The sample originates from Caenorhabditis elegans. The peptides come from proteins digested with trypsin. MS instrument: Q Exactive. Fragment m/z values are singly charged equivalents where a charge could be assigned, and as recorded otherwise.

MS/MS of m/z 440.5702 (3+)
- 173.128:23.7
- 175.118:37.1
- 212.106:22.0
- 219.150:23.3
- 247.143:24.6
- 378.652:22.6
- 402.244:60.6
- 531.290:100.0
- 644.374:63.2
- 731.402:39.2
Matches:
* VFDQVSLENLR (confidence 99%)
PTMs: none
Chemical formula: C58H94N16O19
Mass error: +0.5 ppm
Bond coverage: 6 of 10
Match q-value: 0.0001
Protein match: Kynureninase (kynu-1, Q18026)
Identified fragments:
- 173.128:23.7 n/a
- 175.118:37.1 y1
- 212.106:22.0 n/a
- 219.150:23.3 a2
- 247.143:24.6 b2
- 378.652:22.6 n/a
- 402.244:60.6 y3
- 531.290:100.0 y4
- 644.374:63.2 y5
- 731.402:39.2 y6